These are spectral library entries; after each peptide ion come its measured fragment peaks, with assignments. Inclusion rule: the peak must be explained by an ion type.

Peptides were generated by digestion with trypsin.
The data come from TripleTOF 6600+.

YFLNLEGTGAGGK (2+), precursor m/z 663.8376
120.079 60 imm(F)
283.147 60 a2
311.145 60 b2
547.273 40 y7
789.406 100 y9
903.462 80 y10
938.476 40 b8
1016.537 73 y11
1163.591 40 y12
Confidence: very strong, 99%

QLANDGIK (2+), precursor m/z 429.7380
129.102 15 y1-18
147.111 31 y1
214.157 21 a2
224.141 6 b2-18
225.124 14 b2-17
242.150 17 b2
260.199 25 y2
296.163 19 b3-17
309.169 10 y6(2+)
317.217 27 y3
432.246 21 y4
524.254 14 b5-18
529.259 17 y5-17
546.291 51 y5
581.272 10 b6-18
582.253 14 b6-17
600.298 31 y6-17
617.325 100 y6
694.361 6 b7-18
695.343 8 b7-17
730.412 12 y7
858.470 48 precursor
Confidence: very strong, 99%

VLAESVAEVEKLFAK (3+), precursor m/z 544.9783
185.165 63 a2
213.161 32 b2
284.200 4 b3
387.184 7 int. AESV
482.274 6 y8(2+)
606.394 7 y5
610.844 24 y11(2+)
735.438 6 y6
834.510 9 y7
963.552 7 y8
1016.567 4 y9-18
1034.579 23 y9
1133.643 4 y10
1220.677 6 y11
1349.744 26 y12
1420.767 100 y13
1533.854 30 y14
Confidence: very strong, 99%